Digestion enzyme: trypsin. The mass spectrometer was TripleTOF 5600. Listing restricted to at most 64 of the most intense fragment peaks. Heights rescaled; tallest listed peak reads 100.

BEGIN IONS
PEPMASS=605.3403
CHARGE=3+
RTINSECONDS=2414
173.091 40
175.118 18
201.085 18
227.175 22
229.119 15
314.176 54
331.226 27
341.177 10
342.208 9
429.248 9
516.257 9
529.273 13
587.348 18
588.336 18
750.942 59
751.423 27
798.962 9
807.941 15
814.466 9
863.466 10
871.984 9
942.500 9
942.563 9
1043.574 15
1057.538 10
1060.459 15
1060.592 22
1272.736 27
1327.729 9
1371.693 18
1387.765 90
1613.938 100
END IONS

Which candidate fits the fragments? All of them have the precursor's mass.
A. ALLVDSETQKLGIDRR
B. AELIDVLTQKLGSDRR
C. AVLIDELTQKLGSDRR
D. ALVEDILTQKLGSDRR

AELIDVLTQKLGSDRR, choice B. The number of matched b and y ions is 3 for A, 11 for B, 5 for C and 5 for D.

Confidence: 99%
Identified fragments: 175.118: y1; 331.226: y2; 1060.592: y9; 587.348: y10++; 1272.736: y11; 1387.765: y12; 750.942: y13++; 1613.938: y14; 871.984: y15++; 201.085: b2; 314.176: b3; 516.257: y4-NH3; 814.466: y7-NH3; 942.500: y8-NH3; 1043.574: y9-NH3; 798.962: y14-NH3++; 863.466: y15-NH3++; 173.091: a2; 227.175: int. LI; 229.119: int. ID